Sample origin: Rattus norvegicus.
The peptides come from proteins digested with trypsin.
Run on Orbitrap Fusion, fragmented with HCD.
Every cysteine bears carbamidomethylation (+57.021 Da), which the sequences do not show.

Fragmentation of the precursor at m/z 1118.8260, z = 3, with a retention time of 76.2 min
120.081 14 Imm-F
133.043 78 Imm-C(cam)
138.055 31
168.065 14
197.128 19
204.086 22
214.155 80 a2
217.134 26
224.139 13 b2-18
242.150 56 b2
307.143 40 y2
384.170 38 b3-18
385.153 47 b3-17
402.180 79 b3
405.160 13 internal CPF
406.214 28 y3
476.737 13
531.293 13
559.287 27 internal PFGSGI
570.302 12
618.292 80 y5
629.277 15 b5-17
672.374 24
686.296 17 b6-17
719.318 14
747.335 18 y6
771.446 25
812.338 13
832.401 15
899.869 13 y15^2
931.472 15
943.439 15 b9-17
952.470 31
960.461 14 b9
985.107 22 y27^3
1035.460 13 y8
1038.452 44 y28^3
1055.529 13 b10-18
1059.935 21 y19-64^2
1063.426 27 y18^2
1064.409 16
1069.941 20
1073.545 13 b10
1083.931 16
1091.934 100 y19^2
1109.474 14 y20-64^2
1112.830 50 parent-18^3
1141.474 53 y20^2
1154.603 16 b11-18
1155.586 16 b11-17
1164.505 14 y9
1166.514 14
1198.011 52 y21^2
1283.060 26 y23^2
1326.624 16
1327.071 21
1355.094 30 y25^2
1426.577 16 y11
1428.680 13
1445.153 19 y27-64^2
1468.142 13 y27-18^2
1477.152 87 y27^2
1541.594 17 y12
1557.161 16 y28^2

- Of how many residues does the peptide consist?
  Residue count: 30.

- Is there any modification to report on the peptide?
  Yes, the peptide is modified: oxidation on M20.

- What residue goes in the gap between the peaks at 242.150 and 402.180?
  The gap comes to 160.030. The residue that fits is cysteine (C) with carbamidomethylation, residue mass 160.031.

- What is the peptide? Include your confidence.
  QICPFGSGIIVGPDDSAVDM[Oxidation]DECKEPDVCK, firm, 99%